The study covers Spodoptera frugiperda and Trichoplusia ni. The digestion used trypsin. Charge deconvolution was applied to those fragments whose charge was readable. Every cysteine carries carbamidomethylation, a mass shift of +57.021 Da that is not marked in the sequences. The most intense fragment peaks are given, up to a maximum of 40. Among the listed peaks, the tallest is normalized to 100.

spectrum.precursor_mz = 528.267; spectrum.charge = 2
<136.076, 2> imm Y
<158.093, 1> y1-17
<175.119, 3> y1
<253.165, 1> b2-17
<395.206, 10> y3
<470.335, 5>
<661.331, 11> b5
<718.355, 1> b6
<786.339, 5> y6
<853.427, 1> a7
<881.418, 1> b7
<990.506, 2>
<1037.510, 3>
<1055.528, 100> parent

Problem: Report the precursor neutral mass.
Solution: (m/z − 1.00728) × 2 = 1054.519 Da.

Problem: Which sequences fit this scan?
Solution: LREFDGYR
Confidence in the match: 99%

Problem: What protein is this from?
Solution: Heterogeneous nuclear ribonucleoprotein U-like protein 1 isoform X1 (LOC118276712, A0A9R0DYA4, Spodoptera frugiperda), residues 868 to 875; the same sequence is also encoded elsewhere (other genes: 2).